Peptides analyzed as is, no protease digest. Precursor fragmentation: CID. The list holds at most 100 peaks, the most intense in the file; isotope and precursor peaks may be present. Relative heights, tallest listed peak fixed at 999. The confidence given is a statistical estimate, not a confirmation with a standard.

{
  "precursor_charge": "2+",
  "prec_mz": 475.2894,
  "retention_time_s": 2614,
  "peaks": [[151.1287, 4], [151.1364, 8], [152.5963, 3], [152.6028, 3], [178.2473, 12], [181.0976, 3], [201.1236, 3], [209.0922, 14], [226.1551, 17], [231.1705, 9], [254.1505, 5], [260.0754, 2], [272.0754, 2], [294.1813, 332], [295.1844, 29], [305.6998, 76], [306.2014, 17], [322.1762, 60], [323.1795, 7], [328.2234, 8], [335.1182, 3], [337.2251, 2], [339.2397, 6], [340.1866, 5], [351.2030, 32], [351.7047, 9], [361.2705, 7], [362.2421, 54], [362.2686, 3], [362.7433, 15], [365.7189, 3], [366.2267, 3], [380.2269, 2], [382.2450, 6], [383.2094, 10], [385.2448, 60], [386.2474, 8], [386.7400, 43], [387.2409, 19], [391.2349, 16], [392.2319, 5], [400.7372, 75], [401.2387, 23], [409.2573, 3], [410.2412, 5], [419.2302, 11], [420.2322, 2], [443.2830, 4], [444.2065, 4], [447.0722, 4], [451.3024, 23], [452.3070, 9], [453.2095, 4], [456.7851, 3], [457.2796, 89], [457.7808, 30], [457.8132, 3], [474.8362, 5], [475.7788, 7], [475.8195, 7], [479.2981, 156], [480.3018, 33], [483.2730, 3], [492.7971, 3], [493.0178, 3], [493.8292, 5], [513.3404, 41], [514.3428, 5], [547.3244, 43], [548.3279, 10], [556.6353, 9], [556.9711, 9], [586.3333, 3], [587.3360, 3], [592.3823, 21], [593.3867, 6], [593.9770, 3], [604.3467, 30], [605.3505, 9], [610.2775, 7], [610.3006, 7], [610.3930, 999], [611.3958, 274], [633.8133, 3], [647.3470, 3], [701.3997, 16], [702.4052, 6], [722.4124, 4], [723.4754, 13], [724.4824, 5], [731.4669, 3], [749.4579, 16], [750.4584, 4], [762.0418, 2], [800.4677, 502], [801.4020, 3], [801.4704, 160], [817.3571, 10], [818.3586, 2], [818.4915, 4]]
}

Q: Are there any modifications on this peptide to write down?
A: Nope.

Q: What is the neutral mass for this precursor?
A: 948.564 Da, where the mass equals 2 times (m/z − 1.00728).

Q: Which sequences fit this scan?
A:
  EPIPKGPVL: 0.99

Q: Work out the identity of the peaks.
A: 231.1705 (y_2 +VL), 328.2234 (y_3 +P), 385.2448 (y_4 +G), 513.3404 (y_5 +K), 610.3930 (y_6 +P), 305.6998 (y_6++), 723.4754 (y_7 +I), 362.2421 (y_7++), 340.1866 (b_3 +EPI), 209.0922 (b_2-H2O), 322.1762 (b_3-H2O), 419.2302 (b_4-H2O), 547.3244 (b_5-H2O), 604.3467 (b_6-H2O), 701.3997 (b_7-H2O), 351.2030 (b_7-H2O++), 800.4677 (b_8-H2O), 400.7372 (b_8-H2O++), 226.1551 (PK internal), 254.1505 (GPV internal), 339.2397 (IPK internal), 380.2269 (PKGP internal), 382.2450 (KGPV internal), 479.2981 (PKGPV internal), 306.2014 (y_6++ isotope), 323.1795 (b_3-H2O isotope), 351.7047 (b_7-H2O++ isotope), 362.7433 (y_7++ isotope), 386.2474 (y_4 isotope), 401.2387 (b_8-H2O++ isotope), 420.2322 (b_4-H2O isotope), 480.3018 (PKGPV internal isotope), 514.3428 (y_5 isotope), 548.3279 (b_5-H2O isotope), 605.3505 (b_6-H2O isotope), 611.3958 (y_6 isotope), 702.4052 (b_7-H2O isotope), 724.4824 (y_7 isotope), 801.4704 (b_8-H2O isotope)

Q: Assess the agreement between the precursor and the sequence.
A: Theory gives m/z 475.2895; the error is then -0.2 ppm.

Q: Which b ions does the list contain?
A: b3.

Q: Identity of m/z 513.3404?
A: Identity of m/z 513.3404: y_5 - the last 5 residues (KGPVL), charge 1+.

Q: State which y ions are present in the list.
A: y2, y3, y4, y5, y6 and y7.